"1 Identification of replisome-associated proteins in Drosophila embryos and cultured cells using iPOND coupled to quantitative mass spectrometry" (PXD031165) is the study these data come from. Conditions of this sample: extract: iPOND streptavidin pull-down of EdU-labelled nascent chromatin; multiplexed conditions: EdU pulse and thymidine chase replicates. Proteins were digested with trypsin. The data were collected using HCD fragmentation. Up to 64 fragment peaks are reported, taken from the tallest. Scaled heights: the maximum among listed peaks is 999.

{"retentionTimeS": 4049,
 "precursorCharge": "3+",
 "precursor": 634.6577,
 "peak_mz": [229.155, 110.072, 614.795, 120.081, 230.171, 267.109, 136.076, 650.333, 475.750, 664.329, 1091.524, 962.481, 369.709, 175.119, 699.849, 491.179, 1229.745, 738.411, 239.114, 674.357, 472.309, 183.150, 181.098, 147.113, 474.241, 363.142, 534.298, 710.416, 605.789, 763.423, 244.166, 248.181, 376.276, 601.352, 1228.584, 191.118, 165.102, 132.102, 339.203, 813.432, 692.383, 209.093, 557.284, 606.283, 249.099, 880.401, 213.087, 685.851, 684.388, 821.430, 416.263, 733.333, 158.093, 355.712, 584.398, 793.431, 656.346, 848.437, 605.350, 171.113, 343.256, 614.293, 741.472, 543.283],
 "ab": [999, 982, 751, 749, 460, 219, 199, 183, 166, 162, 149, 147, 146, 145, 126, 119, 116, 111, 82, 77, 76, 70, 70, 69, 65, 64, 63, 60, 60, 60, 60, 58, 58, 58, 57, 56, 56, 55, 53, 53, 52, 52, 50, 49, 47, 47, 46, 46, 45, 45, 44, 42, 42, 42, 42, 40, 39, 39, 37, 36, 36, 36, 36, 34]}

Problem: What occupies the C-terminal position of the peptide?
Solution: That is leucine or isoleucine (L/I).

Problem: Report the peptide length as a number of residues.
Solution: Its length is 14 residues.

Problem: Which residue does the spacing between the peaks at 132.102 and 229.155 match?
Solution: The residue mass of proline (P) is 97.053, which matches the gap of 97.053.

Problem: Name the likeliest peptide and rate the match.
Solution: {"HENK(tmt)PDYDVAFQPL": "firm, 99%"}

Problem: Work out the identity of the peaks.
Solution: 229.155 y2, 110.072 immonium H, 614.795 b8²⁺, 120.081 immonium F, 230.171 intact tag, 267.109 b2, 136.076 immonium Y, 475.750 b6²⁺, 664.329 b9²⁺, 369.709 b4²⁺, 699.849 b10²⁺, 491.179 internal PDYD, 738.411 b4, 239.114 a2, 472.309 internal NK(tmt), 363.142 b3-H2O, 710.416 a4, 605.789 b8-H2O²⁺, 601.352 internal ENK(tmt), 1228.584 b8, 132.102 y1, 339.203 y3-H2O, 557.284 b7²⁺, 606.283 b8-NH3²⁺, 249.099 b2-H2O, 213.087 internal PD, 684.388 internal NK(tmt)PD, 171.113 internal VA

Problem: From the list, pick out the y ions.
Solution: y1 and y2.

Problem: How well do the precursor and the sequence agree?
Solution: The deviation from the calculated m/z of 634.6580 is -0.5 ppm.

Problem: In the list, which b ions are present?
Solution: b2, b4, b6, b7, b8, b9 and b10.